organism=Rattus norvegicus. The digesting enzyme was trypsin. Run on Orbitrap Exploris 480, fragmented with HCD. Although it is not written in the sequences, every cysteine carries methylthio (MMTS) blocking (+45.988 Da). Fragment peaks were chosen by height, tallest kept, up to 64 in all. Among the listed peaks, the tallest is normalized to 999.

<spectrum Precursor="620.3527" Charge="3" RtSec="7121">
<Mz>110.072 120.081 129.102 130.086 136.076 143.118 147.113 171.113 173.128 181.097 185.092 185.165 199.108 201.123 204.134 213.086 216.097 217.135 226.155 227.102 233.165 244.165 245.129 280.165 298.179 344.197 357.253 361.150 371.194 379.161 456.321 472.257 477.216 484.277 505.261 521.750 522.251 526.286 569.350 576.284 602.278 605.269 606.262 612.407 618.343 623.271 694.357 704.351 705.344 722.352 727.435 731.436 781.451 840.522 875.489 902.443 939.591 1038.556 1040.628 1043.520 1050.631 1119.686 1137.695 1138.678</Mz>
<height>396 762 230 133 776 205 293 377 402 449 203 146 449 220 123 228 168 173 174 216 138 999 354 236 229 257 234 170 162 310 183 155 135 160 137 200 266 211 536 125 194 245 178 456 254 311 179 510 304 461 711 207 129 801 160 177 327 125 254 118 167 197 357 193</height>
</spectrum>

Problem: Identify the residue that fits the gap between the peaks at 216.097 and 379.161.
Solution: For a gap of 163.064, the match is tyrosine (Y), with residue mass 163.063.

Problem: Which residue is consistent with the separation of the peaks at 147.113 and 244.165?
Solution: Here the gap is 97.052, a match for proline (P) with its residue mass of 97.053.

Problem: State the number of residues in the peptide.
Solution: 17 residues in total.

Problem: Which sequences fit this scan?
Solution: QSYPFVPTVLDGVVLPK
How sure: confident, 99%

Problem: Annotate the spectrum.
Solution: {"immonium F": 120.081, "y_1-H2O": 129.102, "y_1-NH3": 130.086, "immonium Y": 136.076, "y_1": 147.113, "int. PT-CO": 171.113, "int. TV-CO": 173.128, "int. PT-H2O": 181.097, "int. PT": 199.108, "int. TV": 201.123, "b_2": 216.097, "int. PF-CO": 217.135, "y_2-H2O": 226.155, "y_2": 244.165, "int. PF": 245.129, "int. PFV": 344.197, "y_3": 357.253, "b_3-H2O": 361.150, "int. DGVV": 371.194, "b_3": 379.161, "y_4": 456.321, "int. PTVLD": 526.286, "y_11++": 569.350, "b_5-H2O": 605.269, "b_5-NH3": 606.262, "y_6": 612.407, "b_5": 623.271, "a_6": 694.357, "b_6-H2O": 704.351, "b_6": 722.352, "y_7": 727.435, "y_8": 840.522, "b_8-H2O": 902.443, "y_9": 939.591, "y_10": 1040.628, "y_11-H2O": 1119.686, "y_11": 1137.695}

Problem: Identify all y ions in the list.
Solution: y1, y2, y3, y4, y6, y7, y8, y9, y10 and y11.